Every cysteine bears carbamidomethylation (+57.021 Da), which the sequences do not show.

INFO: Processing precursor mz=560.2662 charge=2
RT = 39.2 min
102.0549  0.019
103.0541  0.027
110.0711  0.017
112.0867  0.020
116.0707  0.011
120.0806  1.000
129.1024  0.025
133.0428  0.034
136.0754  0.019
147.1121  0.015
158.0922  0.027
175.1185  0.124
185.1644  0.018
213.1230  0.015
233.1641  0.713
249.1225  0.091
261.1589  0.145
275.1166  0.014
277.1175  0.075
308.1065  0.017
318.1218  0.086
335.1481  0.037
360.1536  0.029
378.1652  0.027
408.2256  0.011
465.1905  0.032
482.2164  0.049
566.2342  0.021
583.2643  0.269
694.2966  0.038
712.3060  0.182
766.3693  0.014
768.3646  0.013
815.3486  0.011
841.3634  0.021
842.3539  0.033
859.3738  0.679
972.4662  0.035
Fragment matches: y1+ at 175.12, y2+ at 335.15, y3+ at 482.22, y4+ at 583.26, y5+ at 712.31, y6+ at 859.37, y7+ at 972.47, b2+ at 261.16, b3+ at 408.23, y1-NH3+ at 158.09, y2-NH3+ at 318.12, y3-NH3+ at 465.19, y4-NH3+ at 566.23, y5-H2O+ at 694.30, y6-H2O+ at 841.36, y6-NH3+ at 842.35, a2+ at 233.16, TF internal at 249.12, FE internal at 277.12, FC internal at 308.11, FET-H2O internal at 360.15, FET internal at 378.17, Imm-E at 102.05, Imm-R-NH3 at 112.09, Imm-F at 120.08, Imm-C(cam) at 133.04
Candidate sequences:
#1 FIFETFCR [99%]
Modifications: only the fixed ones
Elemental formula: C53H74N12O13S
Error: -3.6 ppm
Share of listed intensity explained: 95%
Protein match: Eukaryotic translation initiation factor 3 subunit E (EIF3E, P60228)
Residues: 339-346
Precursor neutral mass: 1118.518 Da
Order taken from the database: none

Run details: The sample derives from Homo sapiens. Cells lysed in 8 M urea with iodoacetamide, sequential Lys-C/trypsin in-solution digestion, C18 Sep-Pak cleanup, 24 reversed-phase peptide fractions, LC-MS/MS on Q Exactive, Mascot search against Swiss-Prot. Sample details: run type: fraction series; strain: HCCLM3; material: cells; health: hepatocellular carcinoma; method: Q Exactive, data-dependent LC-MS/MS. Fragmentation | HCD.